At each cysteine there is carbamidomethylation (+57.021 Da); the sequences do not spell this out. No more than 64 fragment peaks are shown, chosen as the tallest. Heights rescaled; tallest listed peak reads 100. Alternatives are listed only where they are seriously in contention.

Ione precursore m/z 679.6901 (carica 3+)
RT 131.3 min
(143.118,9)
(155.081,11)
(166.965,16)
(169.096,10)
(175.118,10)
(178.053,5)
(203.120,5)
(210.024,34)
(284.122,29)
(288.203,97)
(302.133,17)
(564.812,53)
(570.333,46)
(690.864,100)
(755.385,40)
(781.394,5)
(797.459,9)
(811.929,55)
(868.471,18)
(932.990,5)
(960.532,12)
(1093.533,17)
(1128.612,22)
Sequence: ATELLEPAVAAAPERDDLR - 90%
Chemical formula: C87H145N25O31 | Calculated mass: 2036.0538 Da | Error: -2.6 ppm | Species: Pseudomonas putida
Peak labels:
(143.118,9) (?)
(155.081,11) (b2-18)
(166.965,16) (?)
(169.096,10) (internal-PA)
(175.118,10) (y1)
(178.053,5) (?)
(203.120,5) (?)
(210.024,34) (?)
(284.122,29) (b3-18)
(288.203,97) (y2)
(302.133,17) (b3)
(564.812,53) (?)
(570.333,46) (?)
(690.864,100) (y13^2+)
(755.385,40) (y14^2+)
(781.394,5) (?)
(797.459,9) (?)
(811.929,55) (y15^2+)
(868.471,18) (y16^2+)
(932.990,5) (y17^2+)
(960.532,12) (?)
(1093.533,17) (?)
(1128.612,22) (?)

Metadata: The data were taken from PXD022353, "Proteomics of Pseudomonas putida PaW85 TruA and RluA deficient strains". The sample originates from Pseudomonas putida KT2440. Experimental condition: strain: PaW85 (KT2440 isogenic); material: whole cells; genotype: rluA deletion; medium: M9 glucose + casamino acids; time: mid-log phase. Digestion enzyme: trypsin. Mass spectrometer: LTQ Orbitrap XL.